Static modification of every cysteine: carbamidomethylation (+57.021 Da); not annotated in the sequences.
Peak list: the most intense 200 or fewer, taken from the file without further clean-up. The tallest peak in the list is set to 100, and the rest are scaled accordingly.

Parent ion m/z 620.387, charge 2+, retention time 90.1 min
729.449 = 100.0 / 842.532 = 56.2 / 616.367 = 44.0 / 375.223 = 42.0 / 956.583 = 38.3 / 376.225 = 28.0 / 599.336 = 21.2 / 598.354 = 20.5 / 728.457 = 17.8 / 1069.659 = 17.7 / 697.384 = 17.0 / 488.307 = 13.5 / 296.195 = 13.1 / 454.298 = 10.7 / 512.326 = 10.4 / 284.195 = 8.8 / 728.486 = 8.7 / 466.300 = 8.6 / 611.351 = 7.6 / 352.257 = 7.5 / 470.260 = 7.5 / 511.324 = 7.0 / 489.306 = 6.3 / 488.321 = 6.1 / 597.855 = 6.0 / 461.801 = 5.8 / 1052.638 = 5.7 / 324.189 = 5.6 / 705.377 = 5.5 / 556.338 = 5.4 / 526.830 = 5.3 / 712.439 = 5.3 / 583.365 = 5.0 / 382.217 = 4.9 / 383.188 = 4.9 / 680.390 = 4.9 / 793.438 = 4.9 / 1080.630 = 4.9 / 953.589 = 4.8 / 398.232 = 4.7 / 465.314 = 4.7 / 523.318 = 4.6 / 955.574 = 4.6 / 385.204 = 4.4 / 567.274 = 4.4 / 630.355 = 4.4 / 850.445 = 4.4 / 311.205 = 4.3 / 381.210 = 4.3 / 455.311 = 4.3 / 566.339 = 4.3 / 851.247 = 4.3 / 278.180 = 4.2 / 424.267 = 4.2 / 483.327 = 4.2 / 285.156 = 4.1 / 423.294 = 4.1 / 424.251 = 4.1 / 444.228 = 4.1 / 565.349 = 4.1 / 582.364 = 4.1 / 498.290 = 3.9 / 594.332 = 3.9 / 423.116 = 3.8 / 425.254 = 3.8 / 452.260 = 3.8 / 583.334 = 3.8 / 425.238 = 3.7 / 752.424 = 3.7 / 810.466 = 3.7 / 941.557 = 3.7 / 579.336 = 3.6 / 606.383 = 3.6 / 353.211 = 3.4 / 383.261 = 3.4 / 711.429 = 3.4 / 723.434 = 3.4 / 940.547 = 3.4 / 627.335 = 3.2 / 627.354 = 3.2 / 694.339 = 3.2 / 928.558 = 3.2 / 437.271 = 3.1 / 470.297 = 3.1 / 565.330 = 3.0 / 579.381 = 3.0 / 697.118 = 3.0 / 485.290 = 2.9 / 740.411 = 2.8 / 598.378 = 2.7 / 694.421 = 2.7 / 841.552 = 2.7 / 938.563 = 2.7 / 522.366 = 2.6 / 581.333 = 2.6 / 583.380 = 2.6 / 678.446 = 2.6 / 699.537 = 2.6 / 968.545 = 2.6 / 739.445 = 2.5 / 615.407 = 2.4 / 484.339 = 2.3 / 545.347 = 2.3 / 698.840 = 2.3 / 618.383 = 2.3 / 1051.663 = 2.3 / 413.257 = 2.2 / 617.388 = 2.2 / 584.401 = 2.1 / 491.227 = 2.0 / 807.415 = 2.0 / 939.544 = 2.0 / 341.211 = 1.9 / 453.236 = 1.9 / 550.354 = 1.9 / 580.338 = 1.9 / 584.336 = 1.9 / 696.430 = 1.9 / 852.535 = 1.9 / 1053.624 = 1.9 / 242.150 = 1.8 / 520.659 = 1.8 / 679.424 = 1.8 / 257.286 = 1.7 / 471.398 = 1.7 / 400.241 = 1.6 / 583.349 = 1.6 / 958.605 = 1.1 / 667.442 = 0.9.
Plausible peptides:
- IGLNLLQLDLK [0.55]
- ILGNLLQLDLK [0.10]
- LIGNLLQLDLK [0.10]
Observed mass: 1238.759 Da
Marked peaks (top candidate): 375.223 (y_3); 488.307 (y_4); 616.367 (y_5); 729.449 (y_6); 842.532 (y_7); 956.583 (y_8); 1069.659 (y_9); 284.195 (b_3); 511.324 (b_5); 470.297 (y_4-H2O); 598.354 (y_5-H2O); 599.336 (y_5-NH3); 413.257 (y_7-NH3^2); 938.563 (y_8-H2O); 939.544 (y_8-NH3); 1052.638 (y_9-NH3); 381.210 (b_4-NH3); 483.327 (a_5); 242.150 (internal-LQ); 285.156 (internal-GLN); 454.298 (internal-LNLL); 470.260 (internal-LQLD); 489.306 (y_4+i)

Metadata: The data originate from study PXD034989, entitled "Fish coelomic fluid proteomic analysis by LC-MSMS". Cleavage enzyme: trypsin. Instrument: timsTOF Pro.